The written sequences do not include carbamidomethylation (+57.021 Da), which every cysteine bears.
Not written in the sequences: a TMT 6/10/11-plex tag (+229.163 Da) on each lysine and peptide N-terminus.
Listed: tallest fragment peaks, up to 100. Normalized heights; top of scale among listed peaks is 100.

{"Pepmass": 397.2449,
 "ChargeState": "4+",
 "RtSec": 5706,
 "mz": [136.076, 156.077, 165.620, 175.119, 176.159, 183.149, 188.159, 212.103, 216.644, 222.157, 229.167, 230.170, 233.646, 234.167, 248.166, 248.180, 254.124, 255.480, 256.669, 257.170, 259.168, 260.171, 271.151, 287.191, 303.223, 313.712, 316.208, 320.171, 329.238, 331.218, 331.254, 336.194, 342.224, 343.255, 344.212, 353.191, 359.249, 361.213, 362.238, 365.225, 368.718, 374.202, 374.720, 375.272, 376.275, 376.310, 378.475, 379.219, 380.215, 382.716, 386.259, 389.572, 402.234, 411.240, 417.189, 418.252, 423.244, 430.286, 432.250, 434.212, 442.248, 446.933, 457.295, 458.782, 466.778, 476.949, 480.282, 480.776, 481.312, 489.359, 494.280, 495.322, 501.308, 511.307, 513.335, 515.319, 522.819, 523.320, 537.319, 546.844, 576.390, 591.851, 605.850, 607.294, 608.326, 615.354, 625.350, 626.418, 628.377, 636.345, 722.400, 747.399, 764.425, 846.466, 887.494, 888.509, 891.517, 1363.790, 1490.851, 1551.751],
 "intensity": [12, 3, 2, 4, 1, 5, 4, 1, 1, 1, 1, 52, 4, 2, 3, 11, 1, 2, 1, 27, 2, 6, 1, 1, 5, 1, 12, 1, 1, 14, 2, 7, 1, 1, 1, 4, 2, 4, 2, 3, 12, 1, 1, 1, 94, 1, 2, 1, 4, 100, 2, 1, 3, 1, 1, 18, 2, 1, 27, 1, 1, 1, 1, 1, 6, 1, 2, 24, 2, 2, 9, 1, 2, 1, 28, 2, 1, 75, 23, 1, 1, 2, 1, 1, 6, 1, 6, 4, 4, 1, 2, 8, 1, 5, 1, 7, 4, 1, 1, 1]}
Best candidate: TYNRVPLHK
Certainty: near certain, 99%
Modifications: only the fixed ones
Molecular formula: C67[13C]8H122N18[15N]2O17
Theoretical neutral mass: 1584.9506 Da
Error: -0.1 ppm
Cleavages seen: 8 of 8
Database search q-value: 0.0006
Taxon: Homo sapiens
Neutral mass: 1584.950 Da
Residues the ladder does not order: none
Fragment ions:
382.716: b4^2
376.275: y1
230.170: cleaved tag
513.335: y2
432.250: b5^2
257.170: y2^2
480.776: b6^2
537.319: b7^2
331.218: b1
136.076: immonium Y
494.280: b2
747.399: b4-NH3
608.326: b3
303.223: a1
846.466: b5-NH3
628.377: y8^2
626.418: y3
481.312: y6-NH3^2
359.249: y1-NH3
362.238: y4^2
423.244: b5-H2O^2
495.322: y2-H2O
434.212: internal YNR
313.712: y3^2
374.202: b4-NH3^2
271.151: internal NR
605.850: b8^2
546.844: y7^2
764.425: b4

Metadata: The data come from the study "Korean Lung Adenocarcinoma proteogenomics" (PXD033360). The material is from Homo sapiens. Conditions of this sample: material: lung tissue; clinical group: never-smoker lung adenocarcinoma without EGFR or ALK alteration; extract: tryptic peptides, high-pH reversed-phase fraction, global proteome; fraction: 14. For digestion, trypsin was used. The instrument in this experiment was Q Exactive; ions were fragmented by HCD.